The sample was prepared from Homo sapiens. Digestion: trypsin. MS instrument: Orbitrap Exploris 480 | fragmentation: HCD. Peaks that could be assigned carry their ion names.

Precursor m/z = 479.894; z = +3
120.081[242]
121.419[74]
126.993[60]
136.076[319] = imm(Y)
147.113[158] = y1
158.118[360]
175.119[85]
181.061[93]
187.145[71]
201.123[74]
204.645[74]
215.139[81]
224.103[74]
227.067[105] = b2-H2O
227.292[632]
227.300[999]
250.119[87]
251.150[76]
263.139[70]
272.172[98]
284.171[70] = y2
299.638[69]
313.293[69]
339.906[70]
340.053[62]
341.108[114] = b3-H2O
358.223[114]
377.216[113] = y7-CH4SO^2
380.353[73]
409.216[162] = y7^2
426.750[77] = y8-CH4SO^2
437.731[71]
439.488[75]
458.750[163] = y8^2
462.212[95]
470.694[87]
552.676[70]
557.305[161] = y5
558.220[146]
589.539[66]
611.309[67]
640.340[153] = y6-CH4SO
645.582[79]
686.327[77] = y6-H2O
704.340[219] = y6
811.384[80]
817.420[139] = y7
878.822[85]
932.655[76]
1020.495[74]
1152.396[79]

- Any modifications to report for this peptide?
  Yes, specifically oxidation on M7.

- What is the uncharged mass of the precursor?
  By the relation M = (m/z − 1.00728) × 3, M is 1436.660 Da.

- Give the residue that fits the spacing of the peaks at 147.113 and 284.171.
  That is a gap of 137.058, so it matches histidine (H) (residue mass 137.059).

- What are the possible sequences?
  EDNYVIM(ox)TTAHK
Confidence: 0.99